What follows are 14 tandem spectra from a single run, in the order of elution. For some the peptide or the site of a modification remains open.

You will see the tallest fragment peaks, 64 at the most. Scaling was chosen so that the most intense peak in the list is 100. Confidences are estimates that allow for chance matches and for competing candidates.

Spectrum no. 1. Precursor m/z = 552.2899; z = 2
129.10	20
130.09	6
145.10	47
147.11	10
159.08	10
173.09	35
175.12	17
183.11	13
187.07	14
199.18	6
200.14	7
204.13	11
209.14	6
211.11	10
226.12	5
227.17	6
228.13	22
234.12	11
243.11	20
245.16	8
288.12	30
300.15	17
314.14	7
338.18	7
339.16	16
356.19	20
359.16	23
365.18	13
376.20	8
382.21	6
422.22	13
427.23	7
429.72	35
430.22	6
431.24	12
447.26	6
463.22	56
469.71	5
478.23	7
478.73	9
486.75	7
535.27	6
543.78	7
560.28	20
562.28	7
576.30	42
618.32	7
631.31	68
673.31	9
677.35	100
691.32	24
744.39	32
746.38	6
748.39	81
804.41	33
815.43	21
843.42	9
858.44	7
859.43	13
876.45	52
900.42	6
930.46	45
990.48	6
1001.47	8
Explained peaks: 175.12 y1 +R | 376.20 y3 +SN | 463.22 y4 +S | 576.30 y5 +I | 677.35 y6 +T | 748.39 y7 +A | 876.45 y8 +Q | 228.13 b2 +LN | 356.19 b3 +Q | 427.23 b4 +A | 815.43 b8 | 858.44 y8-H2O | 859.43 y8-NH3 | 429.72 y8-H2O^2 | 430.22 y8-NH3^2 | 486.75 y9-H2O^2 | 211.11 b2-NH3 | 338.18 b3-H2O | 339.16 b3-NH3 | 200.14 a2 | 543.78 p-NH3^2 | 145.10 internal AT-CO | 173.09 internal AT | 243.11 internal NQ | 314.14 internal NQA
Assignment: LNQATISSNR
ID confidence: near certain, 99%
Other contenders: none in contention
Molecular formula: C44H78N16O17 | Calculated monoisotopic mass: 1102.5731 Da

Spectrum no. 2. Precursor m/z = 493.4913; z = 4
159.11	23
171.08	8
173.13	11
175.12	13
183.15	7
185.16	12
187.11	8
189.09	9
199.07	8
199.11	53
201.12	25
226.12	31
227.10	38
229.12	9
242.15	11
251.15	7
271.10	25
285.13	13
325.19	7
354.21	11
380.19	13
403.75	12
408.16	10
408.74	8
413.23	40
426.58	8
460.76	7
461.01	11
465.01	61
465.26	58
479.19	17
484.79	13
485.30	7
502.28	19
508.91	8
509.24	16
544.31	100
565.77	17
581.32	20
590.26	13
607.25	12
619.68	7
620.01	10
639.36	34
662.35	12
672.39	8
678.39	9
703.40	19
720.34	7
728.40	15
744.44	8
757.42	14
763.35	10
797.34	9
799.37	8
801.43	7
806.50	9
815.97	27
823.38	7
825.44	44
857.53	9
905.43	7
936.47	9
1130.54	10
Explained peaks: 271.10 y2 +HD | 408.16 y3 +H | 479.19 y4 +A | 607.25 y5 +Q | 720.34 y6 +I | 905.43 y8 +AN | 1130.54 y10 +PQ | 565.77 y10^2 | 763.35 y13-NH3^2 | 199.07 b2-H2O | 189.09 a2
Assignment: ESVLQFHPQANIQAHHD
ID confidence: very likely, 90%
Other contenders: none in contention
Molecular formula: C86H127N27O27 | Calculated monoisotopic mass: 1969.9395 Da

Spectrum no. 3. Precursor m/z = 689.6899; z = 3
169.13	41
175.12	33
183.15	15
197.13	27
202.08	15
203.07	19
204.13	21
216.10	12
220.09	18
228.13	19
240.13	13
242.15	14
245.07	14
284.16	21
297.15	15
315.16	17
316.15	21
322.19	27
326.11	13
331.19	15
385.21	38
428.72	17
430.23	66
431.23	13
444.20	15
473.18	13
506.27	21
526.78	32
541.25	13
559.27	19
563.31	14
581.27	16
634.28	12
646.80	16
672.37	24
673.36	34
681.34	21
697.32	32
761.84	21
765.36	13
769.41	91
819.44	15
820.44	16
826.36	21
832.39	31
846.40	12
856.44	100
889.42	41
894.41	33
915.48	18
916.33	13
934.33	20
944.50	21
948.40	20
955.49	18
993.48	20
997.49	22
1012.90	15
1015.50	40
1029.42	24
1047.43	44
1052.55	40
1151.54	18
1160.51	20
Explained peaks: 204.13 y2 +GK | 430.23 y4 +PE | 559.27 y5 +E | 769.41 y7 +PI | 385.21 y7^2 | 856.44 y8 +S | 428.72 y8^2 | 1052.55 y10 +PV | 526.78 y10^2 | 1015.50 b10 | 315.16 y3-H2O | 316.15 y3-NH3 | 240.13 b2-H2O | 997.49 b10-H2O | 216.10 internal GGT | 284.16 internal PVS
Assignment: EKLSQVN[Deamidated]GGTPVSPIEPEGK
ID confidence: likely, 80%
Other contenders: EKLSQ[Deamidated]VNGGTPVSPIEPEGK [long shot, 5%]
Positional isomers that this scan does not fully resolve.

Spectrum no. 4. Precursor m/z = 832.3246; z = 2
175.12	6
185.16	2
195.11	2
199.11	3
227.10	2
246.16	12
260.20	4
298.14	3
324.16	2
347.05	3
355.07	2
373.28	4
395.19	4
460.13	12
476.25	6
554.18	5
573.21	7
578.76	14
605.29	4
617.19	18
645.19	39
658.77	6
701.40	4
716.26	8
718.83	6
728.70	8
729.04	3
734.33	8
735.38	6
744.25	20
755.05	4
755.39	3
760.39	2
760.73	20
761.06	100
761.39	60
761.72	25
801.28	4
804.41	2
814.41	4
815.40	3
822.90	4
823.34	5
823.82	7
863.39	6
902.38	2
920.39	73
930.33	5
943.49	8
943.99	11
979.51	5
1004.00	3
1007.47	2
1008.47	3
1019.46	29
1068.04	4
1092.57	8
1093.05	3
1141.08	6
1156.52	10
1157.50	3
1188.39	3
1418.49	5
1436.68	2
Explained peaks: 175.12 y1 +R | 246.16 y2 +A | 476.25 y4 +TE | 605.29 y5 +E | 734.33 y6 +E | 863.39 y7 +E | 920.39 y8 +G | 1019.46 y9 +V | 1156.52 y10 +H | 578.76 y10^2 | 658.77 y11^2 +C[Carbamidomethyl] | 645.19 b5 | 744.25 b6 +V | 801.28 b7 +G | 930.33 b8 +E | 1188.39 b10 +EE | 1418.49 b12 +TE | 902.38 y8-H2O | 617.19 a5 | 716.26 a6 | 823.82 p-NH3^2
Assignment: C[Pyro-carbamidomethyl]GFC[Carbamidomethyl]HVGEEETEAR
ID confidence: likely, 70%
Other contenders: none in contention

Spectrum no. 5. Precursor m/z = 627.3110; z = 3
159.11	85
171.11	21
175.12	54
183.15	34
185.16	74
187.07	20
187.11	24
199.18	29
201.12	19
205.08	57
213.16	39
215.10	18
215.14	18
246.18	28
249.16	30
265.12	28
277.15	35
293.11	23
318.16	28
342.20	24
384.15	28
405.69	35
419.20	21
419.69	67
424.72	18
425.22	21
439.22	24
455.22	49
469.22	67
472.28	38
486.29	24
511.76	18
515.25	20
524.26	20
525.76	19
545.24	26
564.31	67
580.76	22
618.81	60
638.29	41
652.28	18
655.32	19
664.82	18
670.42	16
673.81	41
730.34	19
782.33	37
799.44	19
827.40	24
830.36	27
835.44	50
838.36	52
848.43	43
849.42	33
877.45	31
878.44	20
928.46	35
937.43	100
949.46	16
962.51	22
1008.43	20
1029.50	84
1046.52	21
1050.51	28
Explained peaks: 175.12 y1 +R | 848.43 y9 | 424.72 y9^2 | 1050.51 y11 +TT | 525.76 y11^2 | 215.10 b2 +VD | 827.40 b9 | 928.46 b10 +T | 1029.50 b11 +T | 515.25 b11^2 | 730.34 y8-NH3 | 405.69 b9-NH3^2 | 187.11 a2 | 425.22 y9^2 iso1
Assignment: VDSRAPGSGTTTSGGGGRTR isolated at M+3
ID confidence: long shot, 30%
Other contenders: none in contention

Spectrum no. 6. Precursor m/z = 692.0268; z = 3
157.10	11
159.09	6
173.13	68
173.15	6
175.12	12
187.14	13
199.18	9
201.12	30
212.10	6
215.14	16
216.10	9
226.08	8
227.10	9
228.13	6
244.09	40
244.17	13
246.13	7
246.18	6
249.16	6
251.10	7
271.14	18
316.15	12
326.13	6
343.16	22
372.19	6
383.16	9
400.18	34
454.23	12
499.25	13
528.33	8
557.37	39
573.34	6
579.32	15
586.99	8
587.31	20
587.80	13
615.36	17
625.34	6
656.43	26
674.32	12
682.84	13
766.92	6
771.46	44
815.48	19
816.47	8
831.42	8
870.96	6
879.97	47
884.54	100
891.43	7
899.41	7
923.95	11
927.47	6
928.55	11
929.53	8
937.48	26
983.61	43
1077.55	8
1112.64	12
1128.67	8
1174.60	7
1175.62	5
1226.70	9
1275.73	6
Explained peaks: 244.17 y2 +PK | 528.33 y5 +AGR | 615.36 y6 +S | 815.48 y8 +SL | 928.55 y9 +L | 1128.67 y11 +TV | 1275.73 y12 +F | 766.92 y14^2 +EQ | 879.97 y16^2 +PE | 586.99 y16^3 | 937.48 y17^2 +D | 201.12 b2 +SL | 316.15 b3 +D | 870.96 y16-H2O^2 | 173.13 a2 | 216.10 internal SAG
Assignment: SLDPEEQFTVLSLSAGRPK
ID confidence: near certain, 99%
Other contenders: none in contention
Molecular formula: C91H148N24O31 | Calculated monoisotopic mass: 2073.0742 Da

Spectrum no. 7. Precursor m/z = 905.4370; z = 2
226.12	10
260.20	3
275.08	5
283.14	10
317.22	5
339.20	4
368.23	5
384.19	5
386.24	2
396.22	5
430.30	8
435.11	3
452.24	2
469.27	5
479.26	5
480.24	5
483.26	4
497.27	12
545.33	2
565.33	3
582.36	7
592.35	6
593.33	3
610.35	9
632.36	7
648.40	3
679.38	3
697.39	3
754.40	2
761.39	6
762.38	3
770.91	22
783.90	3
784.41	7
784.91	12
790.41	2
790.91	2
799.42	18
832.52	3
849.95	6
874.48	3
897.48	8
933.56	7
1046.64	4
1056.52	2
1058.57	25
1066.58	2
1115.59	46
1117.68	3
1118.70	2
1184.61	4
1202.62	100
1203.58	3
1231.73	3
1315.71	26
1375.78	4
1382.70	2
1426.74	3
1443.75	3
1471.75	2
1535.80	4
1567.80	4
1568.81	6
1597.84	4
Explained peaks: 260.20 y2 +LK | 648.40 y6 | 832.52 y8 +AL | 933.56 y9 +T | 1046.64 y10 +L | 1117.68 y11 +A | 1231.73 y12 +N | 1375.78 y14 +GS | 1535.80 y15 +C[Carbamidomethyl] | 275.08 b2 +NC[Carbamidomethyl] | 435.11 b3 +C[Carbamidomethyl]
Assignment: NC[Carbamidomethyl]C[Carbamidomethyl]GSNALTALTTSVLK
ID confidence: very likely, 90%
Other contenders: none in contention
Molecular formula: C73H128N22O27S2 | Calculated monoisotopic mass: 1808.8761 Da

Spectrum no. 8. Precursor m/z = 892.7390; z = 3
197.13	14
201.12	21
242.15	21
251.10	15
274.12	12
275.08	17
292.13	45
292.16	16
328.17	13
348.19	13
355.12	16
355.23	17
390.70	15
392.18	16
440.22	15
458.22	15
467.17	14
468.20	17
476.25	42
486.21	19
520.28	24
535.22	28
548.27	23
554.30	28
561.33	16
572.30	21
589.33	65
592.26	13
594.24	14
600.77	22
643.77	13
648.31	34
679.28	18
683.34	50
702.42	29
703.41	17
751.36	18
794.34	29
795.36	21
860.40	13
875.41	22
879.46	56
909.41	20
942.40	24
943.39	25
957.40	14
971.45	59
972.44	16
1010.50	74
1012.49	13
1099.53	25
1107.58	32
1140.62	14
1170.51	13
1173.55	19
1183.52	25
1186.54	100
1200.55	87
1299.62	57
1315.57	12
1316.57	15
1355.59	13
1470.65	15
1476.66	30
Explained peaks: 292.13 y2 +C[Carbamidomethyl]I | 860.40 y7 | 1200.55 y10 +PEN | 600.77 y10^2 | 1315.57 y11 +D | 292.16 b2 +YK | 520.28 b4 +VE | 683.34 b5 +Y | 390.70 b6^2 +P | 879.46 b7 +V | 1010.50 b8 +M | 1173.55 b9 +Y | 1476.66 b12 +STD | 274.12 y2-H2O | 1183.52 y10-NH3 | 592.26 y10-NH3^2 | 328.17 internal PVM | 467.17 internal YSTD | 535.22 internal PENGH | 648.31 internal PENGHI | 1316.57 y11 iso1
Assignment: YKVEYPVMYSTDPENGHIFNC[Carbamidomethyl]I
ID confidence: near certain, 99%
Other contenders: none in contention
Molecular formula: C121H174N28O37S2 | Calculated monoisotopic mass: 2675.2036 Da

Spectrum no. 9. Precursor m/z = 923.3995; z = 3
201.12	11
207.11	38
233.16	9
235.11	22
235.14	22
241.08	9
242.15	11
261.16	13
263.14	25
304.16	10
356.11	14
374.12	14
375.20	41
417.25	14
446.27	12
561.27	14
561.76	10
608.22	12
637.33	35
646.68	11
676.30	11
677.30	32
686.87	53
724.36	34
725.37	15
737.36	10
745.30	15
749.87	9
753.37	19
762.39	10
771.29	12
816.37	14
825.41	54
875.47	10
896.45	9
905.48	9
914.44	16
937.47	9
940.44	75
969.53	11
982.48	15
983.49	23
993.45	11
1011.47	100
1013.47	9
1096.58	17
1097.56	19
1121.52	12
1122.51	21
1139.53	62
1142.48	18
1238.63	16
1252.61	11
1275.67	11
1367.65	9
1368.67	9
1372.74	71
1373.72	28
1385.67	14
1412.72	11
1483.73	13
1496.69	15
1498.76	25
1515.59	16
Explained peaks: 304.16 y2 +ER | 417.25 y3 +L | 637.33 y5 +GY | 724.36 y6 +S | 825.41 y7 +T | 940.44 y8 +D | 1011.47 y9 +A | 1139.53 y10 +Q | 1252.61 y11 +I | 1367.65 y12 +D | 1496.69 y13 +E | 235.11 b2 +AY | 608.22 b5 +EED | 771.29 b6 +Y | 1142.48 b10 | 1515.59 b13 +EED | 993.45 y9-H2O | 1121.52 y10-H2O | 1122.51 y10-NH3 | 561.27 y10-H2O^2 | 561.76 y10-NH3^2 | 207.11 a2 | 242.15 internal IQ | 356.11 internal EED-H2O | 374.12 internal EED
Assignment: AYEEDYGSNLEEDIQADTSGYLER isolated at M+1
ID confidence: near certain, 99%
Other contenders: none in contention
Molecular formula: C117H171N29O49 | Calculated monoisotopic mass: 2766.1780 Da

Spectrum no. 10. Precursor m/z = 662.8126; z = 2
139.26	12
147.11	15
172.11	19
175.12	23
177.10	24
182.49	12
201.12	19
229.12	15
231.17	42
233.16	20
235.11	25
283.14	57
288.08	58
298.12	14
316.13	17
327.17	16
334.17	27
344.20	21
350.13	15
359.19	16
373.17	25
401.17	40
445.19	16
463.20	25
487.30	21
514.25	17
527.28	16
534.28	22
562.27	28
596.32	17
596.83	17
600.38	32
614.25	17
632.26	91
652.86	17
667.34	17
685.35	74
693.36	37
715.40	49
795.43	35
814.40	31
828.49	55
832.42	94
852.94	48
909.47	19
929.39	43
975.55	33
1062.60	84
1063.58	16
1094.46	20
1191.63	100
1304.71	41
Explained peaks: 231.17 y2 +VL | 596.32 y5 +MSF | 693.36 y6 +P | 235.11 b2 +FS | 350.13 b3 +D | 632.26 b6 +PGQ | 1094.46 b10 | 929.39 b9-H2O
Assignment: FSDPGQPMSFVL
ID confidence: very likely, 85%
Other contenders: none in contention
Molecular formula: C61H89N13O18S | Calculated monoisotopic mass: 1323.6169 Da

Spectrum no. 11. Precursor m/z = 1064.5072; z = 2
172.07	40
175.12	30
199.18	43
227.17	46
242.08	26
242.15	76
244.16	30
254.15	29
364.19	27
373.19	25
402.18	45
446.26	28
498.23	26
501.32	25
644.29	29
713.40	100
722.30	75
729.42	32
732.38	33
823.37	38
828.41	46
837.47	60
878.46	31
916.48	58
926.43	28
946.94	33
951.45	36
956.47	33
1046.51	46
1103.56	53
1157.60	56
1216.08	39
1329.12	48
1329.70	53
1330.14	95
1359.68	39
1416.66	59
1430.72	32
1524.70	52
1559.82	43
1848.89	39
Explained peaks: 175.12 y1 +R | 501.32 y4 +LNV | 713.40 y6 +PD | 828.41 y7 +D | 956.47 y8 +Q | 1416.66 y12 | 364.19 b3 +SYI
Assignment: SYIAEFMESLQDPDLNVR isolated at M+1
ID confidence: very likely, 90%
Other contenders: none in contention
Molecular formula: C93H143N23O32S | Calculated monoisotopic mass: 2125.9990 Da

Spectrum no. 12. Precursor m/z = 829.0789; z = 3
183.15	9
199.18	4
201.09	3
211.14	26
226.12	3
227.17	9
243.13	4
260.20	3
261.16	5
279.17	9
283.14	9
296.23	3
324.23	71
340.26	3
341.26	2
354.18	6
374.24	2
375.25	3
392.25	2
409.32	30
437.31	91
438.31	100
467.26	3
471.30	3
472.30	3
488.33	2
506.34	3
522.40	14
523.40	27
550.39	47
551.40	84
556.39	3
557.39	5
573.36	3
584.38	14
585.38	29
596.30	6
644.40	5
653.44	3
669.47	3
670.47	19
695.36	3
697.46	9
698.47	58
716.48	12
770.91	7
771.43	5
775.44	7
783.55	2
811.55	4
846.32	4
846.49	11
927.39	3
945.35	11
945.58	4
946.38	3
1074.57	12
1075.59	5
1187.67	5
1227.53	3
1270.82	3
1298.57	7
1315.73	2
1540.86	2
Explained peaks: 260.20 y2 +IK | 573.36 y5 +EAL | 644.40 y6 +A | 775.44 y7 +M | 1074.57 y10 +EVA | 1187.67 y11 +I | 1315.73 y13 +GA | 1540.86 y16 +PGA | 770.91 y16^2 | 846.32 b8 | 1227.53 b13 | 1298.57 b14 +A | 927.39 b9-H2O
Assignment: N[Deamidated]AIDDGC[Carbamidomethyl]VVPGAGAIEVAMAEALIK
ID confidence: likely, 65%
Other contenders: none in contention

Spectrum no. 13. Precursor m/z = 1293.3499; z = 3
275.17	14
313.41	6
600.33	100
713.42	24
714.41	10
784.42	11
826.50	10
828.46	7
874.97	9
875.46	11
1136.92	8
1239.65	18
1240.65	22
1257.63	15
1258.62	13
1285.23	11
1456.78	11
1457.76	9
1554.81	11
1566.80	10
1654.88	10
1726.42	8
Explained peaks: 275.17 y3 +GAK | 600.33 y6 +PEV | 713.42 y7 +L | 826.50 y8 +L | 1554.81 y15 | 1257.63 b13 | 1239.65 b13-H2O | 1240.65 b13-H2O iso1
Assignment: VTVEPQASGTSSLPLVSLFFYVVTDGQEVLLPEVGAK isolated at M+1
ID confidence: long shot, 35%
Other contenders: VTVEPQASGTSSLPLVSLFFYVVTDGQ[Deamidated]EVLLPEVGAK [long shot, 20%]
A deamidated peptide is hard to tell from a heavier isotope of the unmodified one.

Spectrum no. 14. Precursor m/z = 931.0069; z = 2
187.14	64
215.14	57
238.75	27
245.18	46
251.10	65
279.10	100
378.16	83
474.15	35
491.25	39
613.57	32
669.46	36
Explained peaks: 245.18 y2 +LL | 279.10 b2 +DY | 378.16 b3 +V | 491.25 b4 +L | 251.10 a2 | 187.14 internal LT-CO | 215.14 internal LT
Assignment: DYVLNC[Carbamidomethyl]SILNPLLTLL
ID confidence: very likely, 90%
Other contenders: none in contention
Molecular formula: C85H141N19O25S | Calculated monoisotopic mass: 1860.0067 Da

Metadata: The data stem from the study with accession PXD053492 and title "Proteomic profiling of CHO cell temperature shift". Taxon: Cricetulus griseus. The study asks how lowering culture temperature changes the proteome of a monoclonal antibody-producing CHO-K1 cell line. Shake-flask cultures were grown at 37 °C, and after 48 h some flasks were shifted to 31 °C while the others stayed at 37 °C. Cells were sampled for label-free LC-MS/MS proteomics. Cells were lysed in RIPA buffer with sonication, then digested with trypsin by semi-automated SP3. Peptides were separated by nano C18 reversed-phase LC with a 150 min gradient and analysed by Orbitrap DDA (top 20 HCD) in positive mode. Sample details: strain: CHO-K1 (monoclonal antibody producing); material: cells; medium: SFM-II; treatment: temperature shift to 31 °C. Protease used: trypsin. Acquired on Orbitrap Eclipse with HCD.